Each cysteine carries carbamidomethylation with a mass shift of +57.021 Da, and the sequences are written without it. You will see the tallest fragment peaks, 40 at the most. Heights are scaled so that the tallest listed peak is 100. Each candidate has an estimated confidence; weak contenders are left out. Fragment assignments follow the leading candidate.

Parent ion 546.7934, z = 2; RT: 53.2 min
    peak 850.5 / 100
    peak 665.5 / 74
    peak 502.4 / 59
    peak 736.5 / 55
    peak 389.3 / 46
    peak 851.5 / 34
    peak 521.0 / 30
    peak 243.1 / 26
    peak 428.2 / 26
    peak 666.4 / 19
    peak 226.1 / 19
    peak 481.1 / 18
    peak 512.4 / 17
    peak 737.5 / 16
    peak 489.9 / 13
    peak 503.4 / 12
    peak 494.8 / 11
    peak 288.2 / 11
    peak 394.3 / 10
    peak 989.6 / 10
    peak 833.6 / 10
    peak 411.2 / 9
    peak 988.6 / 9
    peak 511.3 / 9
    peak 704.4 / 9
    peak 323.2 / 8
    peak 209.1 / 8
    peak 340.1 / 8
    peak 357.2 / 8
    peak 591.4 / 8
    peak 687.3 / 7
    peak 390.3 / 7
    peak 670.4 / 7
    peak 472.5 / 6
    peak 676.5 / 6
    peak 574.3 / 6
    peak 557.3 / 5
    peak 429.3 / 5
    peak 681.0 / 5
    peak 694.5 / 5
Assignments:
b2-NH3: 226.1
b2: 243.1
y2: 288.2
b3-NH3: 340.1
b3: 357.2
y3: 389.3
y3 13C: 390.3
b4-NH3: 411.2
b4: 428.2
b4 13C: 429.3
y8²⁺: 489.9
y4: 502.4
y4 13C: 503.4
b5-NH3: 574.3
b5: 591.4
y5: 665.5
y5 13C: 666.4
a6: 676.5
b6-NH3: 687.3
b6: 704.4
y6: 736.5
y6 13C: 737.5
y7: 850.5
y7 13C: 851.5
Possible identities:
- NQNAYLTIR	99%
PTMs: none
Monoisotopic mass: 1091.5724 Da
Share of listed intensity explained: 77%
Taxon: Mesomycoplasma hyopneumoniae
Precursor neutral mass: 1091.572 Da
Residues the ladder does not order: I8-R9

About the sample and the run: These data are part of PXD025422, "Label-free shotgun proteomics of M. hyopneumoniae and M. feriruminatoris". Species listed for the study: Mesomycoplasma hyopneumoniae 232 and Mycoplasma feriruminatoris. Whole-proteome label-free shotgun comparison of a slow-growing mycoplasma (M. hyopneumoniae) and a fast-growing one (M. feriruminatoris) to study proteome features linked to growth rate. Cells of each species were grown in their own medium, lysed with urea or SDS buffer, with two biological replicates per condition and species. The sample: strain: 232; material: cells; medium: Hayflick medium without glucose with 0.5% sodium pyruvate; time: 48 h growth. The digest was prepared with trypsin. Instrument and fragmentation method: LTQ Orbitrap Velos, CID. Fragments were measured at unit resolution, so match them within 0.5 m/z.